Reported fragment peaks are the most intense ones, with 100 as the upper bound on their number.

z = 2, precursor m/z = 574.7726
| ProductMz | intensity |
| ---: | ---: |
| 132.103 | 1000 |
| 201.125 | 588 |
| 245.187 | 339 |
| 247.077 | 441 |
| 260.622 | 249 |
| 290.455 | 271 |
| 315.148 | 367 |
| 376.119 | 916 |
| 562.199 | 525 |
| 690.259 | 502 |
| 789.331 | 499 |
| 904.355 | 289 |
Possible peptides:
1. MDEWQVDIL (99%)
Modified residues: none
Mass error: +7.6 ppm
Explained intensity: 81%
Bond coverage: 7 of 8
Observed mass: 1147.531 Da
Peptide ends: one end was not made by the enzyme
Fragment annotation:
- 132.103: y1
- 245.187: y2
- 247.077: b2
- 315.148: int(WQ)
- 376.119: b3
- 562.199: b4
- 690.259: b5
- 789.331: b6
- 904.355: b7

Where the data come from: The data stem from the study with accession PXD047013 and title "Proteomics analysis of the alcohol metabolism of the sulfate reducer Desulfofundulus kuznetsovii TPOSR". Source species: Desulfofundulus sp. TPOSR. Conditions of this sample: strain: TPOSR (DSM 110707); genome: GCF_011393055.1; material: cells; treatment: methanol (20 mM) as electron donor; time: mid-exponential phase. Proteins were cut into peptides with trypsin. Data were collected with HCD fragmentation on Orbitrap Exploris 480.